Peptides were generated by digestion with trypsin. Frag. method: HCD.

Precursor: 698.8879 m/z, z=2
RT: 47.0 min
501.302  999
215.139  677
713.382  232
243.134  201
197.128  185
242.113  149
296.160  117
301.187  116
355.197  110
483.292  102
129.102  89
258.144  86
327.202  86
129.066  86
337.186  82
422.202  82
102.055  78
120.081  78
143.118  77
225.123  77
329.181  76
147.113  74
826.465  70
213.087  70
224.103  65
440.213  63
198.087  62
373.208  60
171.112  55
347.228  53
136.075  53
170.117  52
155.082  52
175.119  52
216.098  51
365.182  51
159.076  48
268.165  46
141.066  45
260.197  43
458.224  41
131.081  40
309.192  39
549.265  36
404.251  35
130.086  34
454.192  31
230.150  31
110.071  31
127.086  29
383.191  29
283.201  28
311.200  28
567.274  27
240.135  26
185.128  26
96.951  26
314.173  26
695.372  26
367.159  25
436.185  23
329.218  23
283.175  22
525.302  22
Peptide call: EIASGIIPDPGSLK - very strong, 99%
Modifications: none
Molecular formula: C62H105N15O21
Monoisotopic mass: 1395.7609 Da
Precursor error: +0.2 ppm
Backbone bonds with an ion: 10 of 13
Labelled peaks:
501.302  999 y5
215.139  677 a2
713.382  232 y7
243.134  201 b2
197.128  185 none
242.113  149 int(PGS)
296.160  117 b3-H2O
301.187  116 none
355.197  110 int(PGSL)
483.292  102 y5-H2O
129.102  89 y1-H2O
258.144  86 int(SGI)
327.202  86 none
129.066  86 none
337.186  82 none
422.202  82 none
102.055  78 a1
120.081  78 none
143.118  77 int(GI-CO)
225.123  77 b2-H2O
329.181  76 int(IASG)
147.113  74 y1
826.465  70 y8
213.087  70 int(PD)
224.103  65 int(PGS-H2O)
440.213  63 b5-H2O
198.087  62 int(ASG-H2O)
373.208  60 none
171.112  55 int(GI)
347.228  53 y3
136.075  53 none
170.117  52 none
155.082  52 int(PG)
175.119  52 none
216.098  51 int(ASG)
365.182  51 none
159.076  48 int(AS)
268.165  46 none
141.066  45 int(AS-H2O)
260.197  43 y2
458.224  41 b5
131.081  40 int(AS-CO)
309.192  39 none
549.265  36 none
404.251  35 y4
130.086  34 y1-NH3
454.192  31 int(PDPGS)
230.150  31 none
110.071  31 none
127.086  29 int(PG-CO)
383.191  29 b4-H2O
283.201  28 none
311.200  28 none
567.274  27 int(PDPGSL)
240.135  26 int(SGI-H2O)
185.128  26 int(IA)
96.951  26 none
314.173  26 b3
695.372  26 y7-H2O
367.159  25 int(PDPG)
436.185  23 none
329.218  23 y3-H2O
283.175  22 none
525.302  22 none